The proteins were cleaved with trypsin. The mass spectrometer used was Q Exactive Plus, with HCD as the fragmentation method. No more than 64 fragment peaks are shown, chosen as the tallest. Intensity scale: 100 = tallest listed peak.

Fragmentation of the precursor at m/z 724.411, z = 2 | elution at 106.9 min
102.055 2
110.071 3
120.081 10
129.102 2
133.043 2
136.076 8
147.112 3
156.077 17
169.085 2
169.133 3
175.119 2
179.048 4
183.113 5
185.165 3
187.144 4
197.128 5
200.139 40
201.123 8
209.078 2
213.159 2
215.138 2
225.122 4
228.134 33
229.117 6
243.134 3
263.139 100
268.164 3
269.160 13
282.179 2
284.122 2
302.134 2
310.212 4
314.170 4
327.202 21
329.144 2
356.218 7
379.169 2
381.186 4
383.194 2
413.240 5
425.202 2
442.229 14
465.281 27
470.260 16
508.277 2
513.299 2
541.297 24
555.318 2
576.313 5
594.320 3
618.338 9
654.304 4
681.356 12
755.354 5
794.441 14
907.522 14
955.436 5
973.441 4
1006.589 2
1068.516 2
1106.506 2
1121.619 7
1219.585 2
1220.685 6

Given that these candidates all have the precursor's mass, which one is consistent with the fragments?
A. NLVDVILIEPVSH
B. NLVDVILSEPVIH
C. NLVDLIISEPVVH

The answer is B.

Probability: 0.99
Ions assigned: immonium E (102.055), immonium H (110.071), y1 (156.077), int. PV-CO (169.133), int. LS-H2O (183.113), int. LV-CO (185.165), int. PV (197.128), a2 (200.139), int. LS (201.123), int. LV (213.159), b2 (228.134), y2 (269.160), int. PVI (310.212), int. VDV (314.170), b3 (327.202), b4-NH3 (425.202), b4 (442.229), y4 (465.281), a5 (513.299), b5 (541.297), y5-H2O (576.313), y5 (594.320), y6 (681.356), y7 (794.441), y8 (907.522), y9 (1006.589), y10 (1121.619), y11 (1220.685)